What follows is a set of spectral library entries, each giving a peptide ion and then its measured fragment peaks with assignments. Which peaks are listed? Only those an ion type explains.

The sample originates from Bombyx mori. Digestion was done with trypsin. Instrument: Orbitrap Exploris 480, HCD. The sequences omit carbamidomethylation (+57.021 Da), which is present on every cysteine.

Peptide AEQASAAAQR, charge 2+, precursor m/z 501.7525
<pre>
(112.087 15.2) imm(R-NH3)
(158.093 18.5) y1-NH3
(173.092 37.0) a2
(175.119 100.0) y1
(201.088 19.4) b2
(329.149 11.8) b3
(374.219 11.9) y3
(392.707 40.7) y8-H2O++
(445.253 30.8) y4
(516.288 31.0) y5
(603.322 71.1) y6
(674.357 59.7) y7
(802.421 32.9) y8
</pre>
Confidence in the match: high

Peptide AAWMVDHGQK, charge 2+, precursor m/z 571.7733
<pre>
(129.103 15.7) y1-H2O
(130.087 10.0) y1-NH3
(143.082 10.0) b2
(147.113 17.3) y1
(159.092 100.0) imm(W)
(187.108 5.2) int VD-CO
(195.090 2.0) int HG
(215.103 4.2) int VD
(225.099 2.2) int DH-CO
(253.094 2.6) int DH
(257.162 2.7) y2-H2O
(275.174 2.2) y2
(290.133 6.8) int WM-CO
(310.114 1.7) int DHG
(318.128 4.4) int WM
(323.146 1.7) int HGQ
(329.162 15.0) b3
(332.194 9.9) y3
(352.164 2.4) int VDH
(407.699 2.0) y7++
(409.184 1.5) int VDHG
(438.172 2.2) int DHGQ
(451.243 1.9) y4-H2O
(460.202 2.1) b4
(469.253 20.7) y4
(483.204 3.2) int MVDH
(492.226 15.0) y8-NH3++
(500.739 6.1) y8++
(536.256 3.0) y9++
(566.275 1.8) y5-H2O
(567.258 1.7) y5-NH3
(584.281 14.1) y5
(665.339 3.8) y6-H2O
(683.349 33.0) y6
(796.381 4.7) y7-H2O
(797.369 4.9) y7-NH3
(814.390 43.8) y7
(983.450 1.9) y8-NH3
(1000.469 11.3) y8
</pre>
Confidence in the match: high

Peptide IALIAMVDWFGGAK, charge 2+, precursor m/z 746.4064
<pre>
(157.134 37.4) a2
(159.093 15.9) imm(W)
(185.129 100.0) b2
(275.175 11.2) y3
(298.213 91.3) b3
(332.194 31.2) y4
(369.251 24.4) int ALIA
(479.264 24.2) y5
(665.343 27.9) y6
(780.369 28.3) y7
(879.437 28.9) y8
(1010.481 33.5) y9
(1081.520 80.2) y10
(1194.597 24.4) y11
</pre>
Confidence in the match: high

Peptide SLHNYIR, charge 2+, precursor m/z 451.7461
<pre>
(110.072 49.3) imm(H)
(112.087 4.6) imm(R-NH3)
(136.076 16.2) imm(Y)
(157.110 1.7) y1-H2O
(158.093 10.9) y1-NH3
(173.129 27.9) a2
(175.119 100.0) y1
(183.113 2.7) b2-H2O
(201.124 6.3) b2
(223.157 1.6) int LH-CO
(249.160 18.5) int YI-CO
(251.151 6.3) int LH
(252.110 5.3) int HN
(271.179 2.7) y2-NH3
(277.155 9.7) int YI
(278.114 2.1) int NY
(288.204 2.2) y2
(320.172 5.5) b3-H2O
(338.183 10.2) b3
(343.176 2.1) y5-NH3++
(351.689 34.5) y5++
(408.232 3.0) y6++
(415.174 2.4) int HNY
(434.243 10.7) y3-NH3
(442.739 4.2) prec-H2O++
(528.255 1.9) int LHNY
(548.286 4.5) y4-NH3
(565.311 35.7) y4
(685.339 2.4) y5-NH3
(702.371 23.6) y5
</pre>
Confidence in the match: fairly high

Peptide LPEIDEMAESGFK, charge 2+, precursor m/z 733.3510
<pre>
(183.150 35.2) a2
(199.108 50.5) int PE-CO
(211.145 32.0) b2
(215.139 19.0) int EI-CO
(225.125 4.8) int EI-H2O
(227.103 100.0) int PE
(243.136 4.3) int EI
(245.079 6.1) int DE
(294.182 10.2) y2
(312.193 5.9) a3
(340.188 55.4) b3
(351.206 10.8) y3
(438.236 36.8) y4
(549.268 5.8) y5-H2O
(567.279 17.7) y5
(638.318 30.0) y6
(667.800 11.8) y12-H2O++
(676.807 64.8) y12++
(724.348 6.0) prec-H2O++
(769.357 24.8) y7
(880.393 6.2) y8-H2O
(898.399 29.8) y8
(899.422 9.6) b8
(1013.427 86.4) y9
(1126.511 75.2) y10
(1237.544 13.6) y11-H2O
(1255.554 62.3) y11
(1352.601 16.8) y12
</pre>
Confidence in the match: high

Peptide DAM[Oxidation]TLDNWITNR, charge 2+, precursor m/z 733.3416
<pre>
(158.093 3.8) y1-NH3
(159.077 19.1) a2
(159.093 15.2) imm(W)
(169.062 2.5) b2-H2O
(175.119 29.2) y1
(187.071 19.1) b2
(187.145 3.9) int TL-CO
(197.129 4.9) int TL-H2O
(201.124 5.4) int LD-CO
(215.139 5.2) int TL
(219.080 5.0) int AM[Oxidation]
(221.096 5.4) int M[Oxidation]T-CO
(229.120 3.4) int LD
(231.080 10.6) int M[Oxidation]T-H2O
(249.092 14.5) int M[Oxidation]T
(270.110 11.7) b3-CH4SO
(272.137 5.4) y2-NH3
(289.163 14.4) y2
(316.097 5.7) b3-H2O
(334.108 31.4) b3
(373.184 6.4) y3-NH3
(390.211 55.4) y3
(407.161 2.6) a4
(416.156 5.4) int DNW
(417.144 21.8) b4-H2O
(433.210 3.3) int AM[Oxidation]TL
(435.155 12.6) b4
(486.268 3.0) y4-NH3
(503.296 31.4) y4
(530.226 7.2) b5-H2O
(631.306 4.4) y10-H2O++
(689.375 24.6) y5
(786.399 5.1) y6-NH3
(803.418 48.8) y6
(900.431 4.8) y7-H2O
(901.420 10.5) y7-NH3
(918.445 100.0) y7
(1014.499 5.0) y8-NH3
(1031.530 51.9) y8
(1114.561 9.3) y9-H2O
(1132.578 66.2) y9
</pre>
Confidence in the match: high